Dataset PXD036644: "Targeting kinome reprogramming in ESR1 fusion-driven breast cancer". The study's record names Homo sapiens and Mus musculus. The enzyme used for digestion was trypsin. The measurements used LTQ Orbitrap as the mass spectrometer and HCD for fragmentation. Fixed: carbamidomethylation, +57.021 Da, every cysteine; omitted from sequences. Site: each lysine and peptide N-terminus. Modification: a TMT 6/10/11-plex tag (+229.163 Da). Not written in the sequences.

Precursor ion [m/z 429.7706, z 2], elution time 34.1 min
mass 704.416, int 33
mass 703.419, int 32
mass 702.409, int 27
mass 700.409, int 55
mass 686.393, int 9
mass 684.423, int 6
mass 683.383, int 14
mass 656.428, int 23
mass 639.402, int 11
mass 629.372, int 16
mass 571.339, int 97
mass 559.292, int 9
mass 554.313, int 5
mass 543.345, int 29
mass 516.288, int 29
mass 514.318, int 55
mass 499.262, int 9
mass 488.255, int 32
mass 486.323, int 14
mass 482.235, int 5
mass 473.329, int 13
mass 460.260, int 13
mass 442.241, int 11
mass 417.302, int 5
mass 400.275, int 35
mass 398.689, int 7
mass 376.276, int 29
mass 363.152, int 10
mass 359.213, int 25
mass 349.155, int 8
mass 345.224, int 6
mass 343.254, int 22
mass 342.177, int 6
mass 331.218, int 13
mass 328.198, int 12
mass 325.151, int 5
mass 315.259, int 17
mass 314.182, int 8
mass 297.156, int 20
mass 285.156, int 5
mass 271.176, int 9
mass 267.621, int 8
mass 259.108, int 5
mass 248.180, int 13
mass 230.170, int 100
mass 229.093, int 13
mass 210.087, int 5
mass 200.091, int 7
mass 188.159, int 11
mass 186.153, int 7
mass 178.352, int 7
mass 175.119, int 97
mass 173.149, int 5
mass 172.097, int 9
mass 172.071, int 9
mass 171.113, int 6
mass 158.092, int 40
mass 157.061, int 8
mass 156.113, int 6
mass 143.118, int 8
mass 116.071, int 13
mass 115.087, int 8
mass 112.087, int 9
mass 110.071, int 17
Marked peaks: 175.119 [y1+ +R], 345.224 [y3+ +GL], 516.288 [y6+ +GGG], 343.254 [b1+ +L], 400.275 [b2+ +G], 514.318 [b4+ +GG], 571.339 [b5+ +G], 684.423 [b6+ +L], 158.092 [y1-NH3+], 271.176 [y2-NH3+], 328.198 [y3-NH3+], 442.241 [y5-NH3+], 499.262 [y6-NH3+], 315.259 [a1+], 486.323 [a4+], 543.345 [a5+], 656.428 [a6+], 172.071 [internal GGG], 229.093 [internal GGGG], 285.156 [internal GGGL], 112.087 [imm. R-NH3], 230.170 [cleaved tag]
Best match: LGGGGLR
Match probability: 0.85
Not ruled out: another sequence or form 0.15
Mods: only the fixed ones
Calculated monoisotopic mass: 857.5286 Da
Bond coverage: 5 of 6
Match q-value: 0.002
Protein match: RNA-binding protein MEX3A (MEX3A, A1L020)
Location: 455-461